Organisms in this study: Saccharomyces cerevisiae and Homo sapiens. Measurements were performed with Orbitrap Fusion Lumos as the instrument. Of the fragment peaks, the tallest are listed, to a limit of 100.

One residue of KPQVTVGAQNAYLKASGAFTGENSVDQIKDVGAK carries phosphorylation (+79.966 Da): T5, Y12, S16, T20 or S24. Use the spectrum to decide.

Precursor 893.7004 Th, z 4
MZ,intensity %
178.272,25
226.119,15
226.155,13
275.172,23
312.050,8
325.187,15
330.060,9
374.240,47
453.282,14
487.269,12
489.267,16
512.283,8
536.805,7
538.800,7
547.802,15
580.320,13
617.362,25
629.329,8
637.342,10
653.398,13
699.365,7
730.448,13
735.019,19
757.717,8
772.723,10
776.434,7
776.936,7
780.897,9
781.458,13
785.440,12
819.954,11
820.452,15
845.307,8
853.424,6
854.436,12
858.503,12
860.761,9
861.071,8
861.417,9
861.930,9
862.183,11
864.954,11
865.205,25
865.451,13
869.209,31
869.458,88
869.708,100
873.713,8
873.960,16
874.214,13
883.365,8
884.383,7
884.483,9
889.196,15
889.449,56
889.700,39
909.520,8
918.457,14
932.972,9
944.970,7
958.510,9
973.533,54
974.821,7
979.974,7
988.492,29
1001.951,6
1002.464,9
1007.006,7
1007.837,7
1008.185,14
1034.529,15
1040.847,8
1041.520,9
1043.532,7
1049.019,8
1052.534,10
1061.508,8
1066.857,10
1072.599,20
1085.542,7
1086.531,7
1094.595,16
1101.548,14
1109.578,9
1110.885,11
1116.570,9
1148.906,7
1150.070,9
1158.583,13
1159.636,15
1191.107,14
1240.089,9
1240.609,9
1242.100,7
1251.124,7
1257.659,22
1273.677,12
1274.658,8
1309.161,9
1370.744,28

The fragment evidence, b15^2+ at 785.440, b12 at 1257.659 and b13 at 1370.744, agrees with S16 but not with Y12. A fit to y16^2+ at 854.436, y18^2+ at 918.457 and b18^2+ at 932.972 is obtained with S16 and not with T20. Checked against y11^2+ at 580.320, y18^2+ at 918.457 and y11 at 1159.636: S16 fits, no fit for S24. Position of the modification: S16. Written out: KPQVTVGAQNAYLKAS[Phospho]GAFTGENSVDQIKDVGAK.

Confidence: very high
Interpreted peaks:
226.119 internal PQ
226.155 b2
275.172 y3
325.187 internal PQV
374.240 y4
453.282 b4
487.269 y9^2+
489.267 y5
512.283 b10^2+
536.805 y10^2+
538.800 b11-18^2+
547.802 b11^2+
580.320 y11^2+
617.362 y6
629.329 b12^2+
637.342 y12^2+
653.398 b6
730.448 y7
776.434 b15-18^2+
776.936 b15-17^2+
780.897 y15^2+
781.458 b8
785.440 b15^2+
819.954 b16-98^2+
820.452 b16-98^2+ 13C
854.436 y16^2+
858.503 y8
869.209 precursor-98^4+
869.458 precursor-98^4+ 13C
869.708 precursor-98^4+ 13C2
889.196 precursor-18^4+
889.449 precursor-17^4+
889.700 precursor-17^4+ 13C
909.520 b9
918.457 y18^2+
932.972 b18^2+
973.533 y9
988.492 y20-98^2+
1001.951 y19^2+
1002.464 y19^2+ 13C
1052.534 y21-98^2+
1066.857 b30^3+
1072.599 y10
1085.542 b21^2+
1094.595 b11
1150.070 b22^2+
1159.636 y11
1257.659 b12
1273.677 y12
1370.744 b13